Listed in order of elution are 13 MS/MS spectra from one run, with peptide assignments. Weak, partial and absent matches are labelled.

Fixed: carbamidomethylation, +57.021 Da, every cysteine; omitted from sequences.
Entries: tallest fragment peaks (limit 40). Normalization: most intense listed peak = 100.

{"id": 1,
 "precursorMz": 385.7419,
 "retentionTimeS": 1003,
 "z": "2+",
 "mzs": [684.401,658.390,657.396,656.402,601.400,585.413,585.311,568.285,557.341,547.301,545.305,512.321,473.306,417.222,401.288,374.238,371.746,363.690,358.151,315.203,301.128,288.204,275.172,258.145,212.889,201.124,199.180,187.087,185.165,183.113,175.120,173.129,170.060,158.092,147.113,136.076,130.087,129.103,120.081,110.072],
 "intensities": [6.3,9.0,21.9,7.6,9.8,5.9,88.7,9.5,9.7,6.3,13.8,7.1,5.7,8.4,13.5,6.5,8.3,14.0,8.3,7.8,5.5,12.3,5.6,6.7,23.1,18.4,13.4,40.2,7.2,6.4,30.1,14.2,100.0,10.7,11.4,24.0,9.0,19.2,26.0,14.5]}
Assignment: ISPVVQK
Confidence: fairly high
Also possible: LSPVVQK (very low)
I/L variants: identical fragment masses.
Chemical formula: C35H63N9O10
Precursor mass error: -0.7 ppm
Identified fragments, taking the likeliest candidate:
129.103	y1-18
130.087	y1-17
147.113	y1
173.129	a2
183.113	b2-18
201.124	b2
258.145	y2-17
275.172	y2
374.238	y3
473.306	y4
657.396	y6

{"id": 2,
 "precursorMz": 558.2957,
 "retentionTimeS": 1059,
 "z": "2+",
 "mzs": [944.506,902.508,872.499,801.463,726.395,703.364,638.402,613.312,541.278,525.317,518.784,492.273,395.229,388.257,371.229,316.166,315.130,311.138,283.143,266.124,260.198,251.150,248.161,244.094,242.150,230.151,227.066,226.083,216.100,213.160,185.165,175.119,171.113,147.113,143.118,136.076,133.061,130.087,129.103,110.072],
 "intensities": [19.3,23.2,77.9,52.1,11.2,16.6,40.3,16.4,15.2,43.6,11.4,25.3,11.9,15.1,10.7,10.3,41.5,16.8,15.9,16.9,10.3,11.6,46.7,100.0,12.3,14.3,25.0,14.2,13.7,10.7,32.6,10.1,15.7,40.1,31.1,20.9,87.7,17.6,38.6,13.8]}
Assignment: DQAYLHQLK
Confidence: high
Chemical formula: C50H78N14O15
Precursor mass error: -0.2 ppm
Protein: MHC class II antigen (mhc2dab, Q8MGW8)
Identified fragments:
110.072	immonium H
129.103	y1-18
130.087	y1-17
136.076	immonium Y
147.113	y1
216.100	a2
226.083	b2-18
227.066	b2-17
242.150	internal QL
244.094	b2
251.150	internal LH
260.198	y2
266.124	internal HQ
315.130	b3
371.229	y3-17
388.257	y3
492.273	y8-17^2+
525.317	y4
638.402	y5
801.463	y6
872.499	y7

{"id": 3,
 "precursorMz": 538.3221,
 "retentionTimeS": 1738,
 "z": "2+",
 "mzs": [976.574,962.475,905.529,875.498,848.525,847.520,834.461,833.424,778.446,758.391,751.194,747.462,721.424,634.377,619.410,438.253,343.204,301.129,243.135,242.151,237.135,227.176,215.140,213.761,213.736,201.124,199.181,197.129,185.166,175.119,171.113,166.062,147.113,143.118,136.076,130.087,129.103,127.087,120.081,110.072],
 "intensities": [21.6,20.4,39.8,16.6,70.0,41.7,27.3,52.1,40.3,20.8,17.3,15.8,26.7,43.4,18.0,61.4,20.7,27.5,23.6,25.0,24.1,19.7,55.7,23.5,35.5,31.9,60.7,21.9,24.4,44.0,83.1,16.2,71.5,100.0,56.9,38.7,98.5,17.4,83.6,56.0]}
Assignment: VAGIFRVSAR
Confidence: fairly high
Chemical formula: C48H82N16O12
Precursor mass error: -0.2 ppm
Protein: VPS10 domain-containing receptor SorCS3 isoform X1 (sorcs3b, A0A8N7T6R5)
Identified fragments:
120.081	immonium F
143.118	a2
171.113	b2
175.119	y1
242.151	internal AGI
848.525	y7
905.529	y8
976.574	y9

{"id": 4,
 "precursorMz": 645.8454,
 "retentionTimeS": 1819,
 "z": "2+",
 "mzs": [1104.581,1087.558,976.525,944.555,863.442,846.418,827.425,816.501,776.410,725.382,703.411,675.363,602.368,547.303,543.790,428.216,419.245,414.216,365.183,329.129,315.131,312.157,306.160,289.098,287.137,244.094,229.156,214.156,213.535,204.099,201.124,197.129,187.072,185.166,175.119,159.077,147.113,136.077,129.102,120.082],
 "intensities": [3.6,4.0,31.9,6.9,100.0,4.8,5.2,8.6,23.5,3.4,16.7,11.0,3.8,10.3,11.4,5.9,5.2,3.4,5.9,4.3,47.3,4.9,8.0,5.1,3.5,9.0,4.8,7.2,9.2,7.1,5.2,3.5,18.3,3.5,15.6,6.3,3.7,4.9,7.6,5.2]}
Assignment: VSCQLTAAVVSR
Confidence: high
Chemical formula: C53H95N17O18S
Precursor mass error: +0.1 ppm
Protein: Aquaporin (aqp11, A0A0R4IIL3)
Identified fragments:
175.119	y1
329.129	b3-18
543.790	y10-18^2+
602.368	y6
703.411	y7
816.501	y8
944.555	y9
1087.558	y10-17
1104.581	y10
Apparently also in the isolation window: ADQISTQQLMR [z=2] - b2 187.072, y2 306.160, b3 315.131, y3 419.245, b4 428.216, y4 547.303, y5 675.363, y6 776.410, y7 863.442, y8 976.525

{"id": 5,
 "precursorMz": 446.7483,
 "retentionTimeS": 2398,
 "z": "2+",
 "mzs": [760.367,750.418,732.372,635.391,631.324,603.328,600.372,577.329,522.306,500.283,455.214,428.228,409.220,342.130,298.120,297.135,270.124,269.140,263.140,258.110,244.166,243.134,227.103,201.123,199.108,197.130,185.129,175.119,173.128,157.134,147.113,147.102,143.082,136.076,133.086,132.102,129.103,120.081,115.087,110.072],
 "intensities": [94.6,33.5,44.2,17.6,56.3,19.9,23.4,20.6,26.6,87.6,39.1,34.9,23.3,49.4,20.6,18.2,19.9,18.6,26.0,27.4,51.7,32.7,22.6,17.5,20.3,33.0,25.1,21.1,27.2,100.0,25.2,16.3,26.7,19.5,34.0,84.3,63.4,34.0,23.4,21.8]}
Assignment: AADLLFSR
Confidence: high
Chemical formula: C40H65N11O12
Precursor mass error: +0.7 ppm
Protein: Ubiquitin carboxyl-terminal hydrolase 48 (usp48, A0A0R4IB93)
Identified fragments:
115.087	a2
120.081	immonium F
143.082	b2
175.119	y1
258.110	b3
409.220	y3
522.306	y4
635.391	y5
750.418	y6

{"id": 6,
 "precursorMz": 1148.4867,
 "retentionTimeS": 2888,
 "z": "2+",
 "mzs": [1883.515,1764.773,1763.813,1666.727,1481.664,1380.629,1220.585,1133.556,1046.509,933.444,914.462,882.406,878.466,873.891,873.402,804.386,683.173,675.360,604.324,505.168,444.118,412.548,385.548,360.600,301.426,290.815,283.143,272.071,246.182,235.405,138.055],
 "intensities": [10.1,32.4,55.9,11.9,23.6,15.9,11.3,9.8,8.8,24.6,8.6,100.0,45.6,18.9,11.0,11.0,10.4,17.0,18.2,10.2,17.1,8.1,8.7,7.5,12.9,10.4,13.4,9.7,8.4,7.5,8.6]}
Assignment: ECDGAPGQTCSSIEEAGLCVR
Confidence: fairly high
Chemical formula: C89H146N28O37S3
Precursor mass error: +1.0 ppm
Protein: Acetyl-coenzyme A transporter 1 (slc33a1, B8JLW5)
Identified fragments:
272.071	b2-18
444.118	b4-18
604.324	y5
675.360	y6
873.402	y16-18^2+
873.891	y16-17^2+
882.406	y16^2+
933.444	y8
1133.556	y10
1220.585	y11
1380.629	y12
1481.664	y13
1666.727	y15
1763.813	y16

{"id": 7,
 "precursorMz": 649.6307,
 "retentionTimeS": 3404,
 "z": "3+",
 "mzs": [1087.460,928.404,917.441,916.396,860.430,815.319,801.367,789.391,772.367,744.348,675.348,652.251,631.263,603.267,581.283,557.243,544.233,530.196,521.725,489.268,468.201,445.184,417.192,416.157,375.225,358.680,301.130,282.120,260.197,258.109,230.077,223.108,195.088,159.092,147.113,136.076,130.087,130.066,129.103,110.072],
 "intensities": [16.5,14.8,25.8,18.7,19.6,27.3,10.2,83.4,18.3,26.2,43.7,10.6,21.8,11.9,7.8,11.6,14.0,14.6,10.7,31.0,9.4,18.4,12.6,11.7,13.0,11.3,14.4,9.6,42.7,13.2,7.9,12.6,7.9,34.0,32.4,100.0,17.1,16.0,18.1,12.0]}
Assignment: YSGHWLGDNGANWNDIK
Confidence: high
Chemical formula: C87H119N25O27
Precursor mass error: -0.2 ppm
Protein: Sucrase-isomaltase, intestinal (si, A0AC58HWA7)
Identified fragments:
110.072	immonium H
129.103	y1-18
130.087	y1-17
136.076	immonium Y
147.113	y1
159.092	immonium W
195.088	internal GH
223.108	a2
230.077	internal DN
260.197	y2
282.120	internal SGH
301.130	internal NW
375.225	y3
416.157	internal WND
445.184	b4
468.201	internal SGHW
489.268	y4
530.196	internal NWND
544.233	b10^2+
603.267	a5
631.263	b5
675.348	y5
744.348	b6
772.367	y6-17
789.391	y6
801.367	b7
860.430	y7
916.396	b8
917.441	y8
1087.460	b10

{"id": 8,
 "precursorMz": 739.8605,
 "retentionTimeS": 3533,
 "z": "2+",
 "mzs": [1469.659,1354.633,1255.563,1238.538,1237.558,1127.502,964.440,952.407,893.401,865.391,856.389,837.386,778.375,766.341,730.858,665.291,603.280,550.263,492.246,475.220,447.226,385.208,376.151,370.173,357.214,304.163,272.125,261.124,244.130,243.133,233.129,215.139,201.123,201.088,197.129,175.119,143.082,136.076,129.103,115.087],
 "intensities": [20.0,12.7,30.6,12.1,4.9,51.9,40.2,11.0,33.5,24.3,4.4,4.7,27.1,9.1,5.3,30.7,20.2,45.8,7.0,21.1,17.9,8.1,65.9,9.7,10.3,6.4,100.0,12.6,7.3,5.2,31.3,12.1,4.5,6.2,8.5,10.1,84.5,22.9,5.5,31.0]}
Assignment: EDLEDLREAFNK
Confidence: low
Identified fragments:
129.103	y1-18
244.130	y2-17
730.858	precursor-18^2+

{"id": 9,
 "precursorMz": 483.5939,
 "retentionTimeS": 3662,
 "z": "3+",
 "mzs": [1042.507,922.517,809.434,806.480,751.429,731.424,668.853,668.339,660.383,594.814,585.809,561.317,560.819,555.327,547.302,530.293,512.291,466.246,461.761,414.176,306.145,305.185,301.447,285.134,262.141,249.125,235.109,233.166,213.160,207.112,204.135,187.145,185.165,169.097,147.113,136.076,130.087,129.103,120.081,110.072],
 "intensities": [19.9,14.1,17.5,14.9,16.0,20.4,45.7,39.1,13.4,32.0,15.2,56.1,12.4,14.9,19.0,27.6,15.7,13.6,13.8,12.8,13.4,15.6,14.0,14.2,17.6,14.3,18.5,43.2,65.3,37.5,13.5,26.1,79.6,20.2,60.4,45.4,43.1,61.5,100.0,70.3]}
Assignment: LFEHIRPFFDK
Confidence: high
Chemical formula: C71H101N17O16
Precursor mass error: -0.9 ppm
Protein: Exocyst complex component 3-like protein 2 isoform X1 (exoc3l2b, A0A8M9Q5H9)
Identified fragments:
110.072	immonium H
120.081	immonium F
129.103	y1-18
130.087	y1-17
147.113	y1
233.166	a2
262.141	y2
414.176	internal FEH
461.761	y7^2+
530.293	y8^2+
585.809	b9-17^2+
594.814	y9^2+
809.434	y6
922.517	y7

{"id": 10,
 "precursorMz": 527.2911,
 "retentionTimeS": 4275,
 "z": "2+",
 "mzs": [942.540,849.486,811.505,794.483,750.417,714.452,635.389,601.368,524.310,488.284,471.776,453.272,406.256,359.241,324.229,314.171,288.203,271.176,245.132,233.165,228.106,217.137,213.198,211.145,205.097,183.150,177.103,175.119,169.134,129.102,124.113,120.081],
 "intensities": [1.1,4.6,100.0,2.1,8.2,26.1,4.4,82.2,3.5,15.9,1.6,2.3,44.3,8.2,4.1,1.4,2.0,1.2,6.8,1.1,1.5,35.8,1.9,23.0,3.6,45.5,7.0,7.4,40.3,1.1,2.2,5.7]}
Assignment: GFVDSFLIR
Confidence: fairly high
Chemical formula: C50H76N12O13
Precursor mass error: +2.1 ppm
Identified fragments:
120.081	immonium F
175.119	y1
177.103	a2
205.097	b2
271.176	y2-17
288.203	y2
635.389	y5
750.417	y6
849.486	y7

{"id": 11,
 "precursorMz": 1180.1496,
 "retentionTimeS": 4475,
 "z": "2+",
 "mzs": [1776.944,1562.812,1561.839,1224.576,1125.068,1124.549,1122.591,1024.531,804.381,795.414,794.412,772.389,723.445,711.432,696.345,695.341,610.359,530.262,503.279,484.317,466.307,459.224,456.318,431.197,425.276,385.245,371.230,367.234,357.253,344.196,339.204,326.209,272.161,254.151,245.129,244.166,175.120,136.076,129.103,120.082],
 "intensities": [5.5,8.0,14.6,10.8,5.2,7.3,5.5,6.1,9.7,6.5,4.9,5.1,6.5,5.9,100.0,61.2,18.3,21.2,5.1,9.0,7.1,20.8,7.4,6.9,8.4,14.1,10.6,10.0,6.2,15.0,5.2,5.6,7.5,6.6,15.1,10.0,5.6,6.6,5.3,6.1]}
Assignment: IAATILNTPELYKEWLQEVK
Confidence: low
Identified fragments:
129.103	y1-18
136.076	immonium Y
339.204	b4-18
503.279	y4
1561.839	y12
1776.944	y14

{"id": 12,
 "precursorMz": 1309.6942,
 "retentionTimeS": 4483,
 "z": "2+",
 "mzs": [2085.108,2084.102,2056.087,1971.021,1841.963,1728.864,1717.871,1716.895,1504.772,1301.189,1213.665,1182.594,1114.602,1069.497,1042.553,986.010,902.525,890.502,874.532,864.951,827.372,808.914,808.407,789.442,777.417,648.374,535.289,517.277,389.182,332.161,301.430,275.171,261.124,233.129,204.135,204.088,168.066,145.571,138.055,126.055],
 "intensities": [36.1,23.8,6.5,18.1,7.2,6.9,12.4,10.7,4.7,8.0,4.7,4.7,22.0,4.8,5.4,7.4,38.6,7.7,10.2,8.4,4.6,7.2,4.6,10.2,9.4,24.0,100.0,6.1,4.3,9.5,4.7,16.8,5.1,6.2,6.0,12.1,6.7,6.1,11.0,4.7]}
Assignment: GRFPLAFIPDVNCQILELPYAGK
Confidence: high
Chemical formula: C122H188N30O32S
Precursor mass error: +0.5 ppm
Protein: Serpin B6 (serpinb1l3, Q7T309)
Identified fragments:
204.135	y2
233.129	internal PY-28
261.124	internal PY
275.171	y3
332.161	internal PYA
389.182	internal PYAG
535.289	y5
648.374	y6
777.417	y7
789.442	b7
808.407	b14^2+
808.914	b14^2+ 13C
864.951	b15^2+
874.532	a8
890.502	y8
902.525	b8
986.010	b17^2+
1042.553	b18^2+
1114.602	b10
1213.665	b11
1301.189	precursor-17^2+
1504.772	y13
1841.963	b16
1971.021	b17
2084.102	b18
2085.108	b18 13C

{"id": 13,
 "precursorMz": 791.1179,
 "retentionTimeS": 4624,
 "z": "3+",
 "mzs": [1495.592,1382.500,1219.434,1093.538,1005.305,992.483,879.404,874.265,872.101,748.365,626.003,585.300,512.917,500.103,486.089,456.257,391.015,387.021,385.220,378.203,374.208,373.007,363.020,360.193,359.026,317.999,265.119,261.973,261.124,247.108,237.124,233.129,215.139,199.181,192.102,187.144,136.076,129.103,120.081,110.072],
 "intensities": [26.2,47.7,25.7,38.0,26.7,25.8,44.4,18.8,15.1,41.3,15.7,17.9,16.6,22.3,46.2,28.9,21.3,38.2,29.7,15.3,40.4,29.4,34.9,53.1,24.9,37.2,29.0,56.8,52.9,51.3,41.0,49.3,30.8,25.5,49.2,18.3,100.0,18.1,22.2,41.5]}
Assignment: QIPLHPVPDTLVQEVLNLAFK
Confidence: low
Identified fragments:
110.072	immonium H
120.081	immonium F
129.103	y1-18

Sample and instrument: Material from Danio rerio was analysed. Experimental condition: material: gastrointestinal tract. The digest was prepared with trypsin. Tandem mass spectra were obtained on Q Exactive HF by means of HCD fragmentation.